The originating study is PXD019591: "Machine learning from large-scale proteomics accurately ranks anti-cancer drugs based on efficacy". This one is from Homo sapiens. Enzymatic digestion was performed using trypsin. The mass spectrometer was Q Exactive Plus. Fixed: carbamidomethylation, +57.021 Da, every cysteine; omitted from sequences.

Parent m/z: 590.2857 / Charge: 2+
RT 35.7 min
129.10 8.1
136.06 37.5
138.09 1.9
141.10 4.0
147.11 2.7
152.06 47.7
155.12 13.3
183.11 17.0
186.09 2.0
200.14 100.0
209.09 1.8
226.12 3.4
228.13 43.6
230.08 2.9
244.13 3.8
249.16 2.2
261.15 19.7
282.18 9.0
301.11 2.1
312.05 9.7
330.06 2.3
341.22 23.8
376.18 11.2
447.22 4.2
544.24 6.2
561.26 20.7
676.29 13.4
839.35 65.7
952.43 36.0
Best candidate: NLIYDNADNK (99%)
PTMs: none | Chemical formula: C50H78N14O19 | Calculated monoisotopic mass: 1178.5568 Da | Share of listed intensity explained: 67% | Bonds covered: 7 of 9 | Organism: Homo sapiens | Precursor neutral mass: 1178.557 Da | Residues whose order the peaks leave open: N1-L2, Y4-D5
Identified fragments: 200.14 (a2), 839.35 (y7), 228.13 (b2), 952.43 (y8), 341.22 (b3), 561.26 (y5), 261.15 (y2), 376.18 (y3), 129.10 (y1-H2O), 447.22 (y4), 244.13 (y2-NH3), 230.08 (int(DN)), 147.11 (y1), 301.11 (int(DNA)), 186.09 (int(NA))